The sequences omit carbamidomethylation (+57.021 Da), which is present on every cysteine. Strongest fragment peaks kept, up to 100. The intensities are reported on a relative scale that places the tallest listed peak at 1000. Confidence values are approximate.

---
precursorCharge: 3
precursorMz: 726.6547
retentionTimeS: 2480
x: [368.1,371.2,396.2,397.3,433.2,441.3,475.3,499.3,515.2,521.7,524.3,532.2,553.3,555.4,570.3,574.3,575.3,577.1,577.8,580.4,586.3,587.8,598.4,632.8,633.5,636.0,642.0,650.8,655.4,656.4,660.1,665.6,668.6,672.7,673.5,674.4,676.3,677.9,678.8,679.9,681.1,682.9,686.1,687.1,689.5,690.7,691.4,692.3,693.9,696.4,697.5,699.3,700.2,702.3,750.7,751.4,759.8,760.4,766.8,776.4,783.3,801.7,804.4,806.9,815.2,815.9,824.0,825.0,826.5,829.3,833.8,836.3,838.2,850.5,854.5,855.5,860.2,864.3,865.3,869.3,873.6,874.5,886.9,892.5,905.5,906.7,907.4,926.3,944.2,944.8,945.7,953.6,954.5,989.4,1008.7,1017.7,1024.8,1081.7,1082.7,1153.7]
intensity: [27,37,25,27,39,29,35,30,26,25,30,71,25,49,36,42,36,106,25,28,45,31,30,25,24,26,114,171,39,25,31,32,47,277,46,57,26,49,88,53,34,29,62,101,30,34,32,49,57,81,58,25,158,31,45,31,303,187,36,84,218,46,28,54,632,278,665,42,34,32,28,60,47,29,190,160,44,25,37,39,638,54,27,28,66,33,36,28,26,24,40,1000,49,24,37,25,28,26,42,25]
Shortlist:
1. SGQCVQAFET[Formyl]HESDVNSVR (very likely)
Molecular formula: C88H136N28O35S
Monoisotopic mass: 2176.9444 Da
Mass error: -1.0 ppm
Share of listed intensity explained: 40%
Precursor neutral mass: 2176.942 Da
Order taken from the database: S1-G2, A7-F8, E9-H11, S13-D14, N16-R19
Annotation: 433.2: b4, 475.3: y4, 532.2: b5, 574.3: y5, 642.0: y11-18^2, 650.8: y11^2, 678.8: y17^3, 759.8: y13^2, 776.4: y7, 824.0: y14^2, 873.6: y15^2, 905.5: y8, 906.7: y8 13C, 953.6: y16^2

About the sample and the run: Organisms in this study: Mus musculus and Rattus norvegicus. The sample: material: brain membrane fraction; treatment: affinity purification with anti-GBRG2; method: Orbitrap Elite, CID top10. enzyme=trypsin. Fragmented using CID. Fragment masses are of low resolution, good to about 0.5 m/z.